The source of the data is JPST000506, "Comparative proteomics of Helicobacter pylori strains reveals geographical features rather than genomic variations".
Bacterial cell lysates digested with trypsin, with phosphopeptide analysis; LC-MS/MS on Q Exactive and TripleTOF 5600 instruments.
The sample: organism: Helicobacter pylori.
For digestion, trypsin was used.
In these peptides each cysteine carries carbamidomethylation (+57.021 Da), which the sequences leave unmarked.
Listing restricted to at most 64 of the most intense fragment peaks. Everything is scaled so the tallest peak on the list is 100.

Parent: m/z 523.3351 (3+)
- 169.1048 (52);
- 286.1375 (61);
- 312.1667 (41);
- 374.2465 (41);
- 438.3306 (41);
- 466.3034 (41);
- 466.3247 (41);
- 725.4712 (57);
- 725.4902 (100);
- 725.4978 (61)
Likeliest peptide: LGDFILAIPALIALK
Confidence: tentative
Observed mass: 1566.983 Da
Ions assigned: y7 at 725.4902; b3 at 286.1375; internal FIL at 374.2465; internal PALIA at 466.3034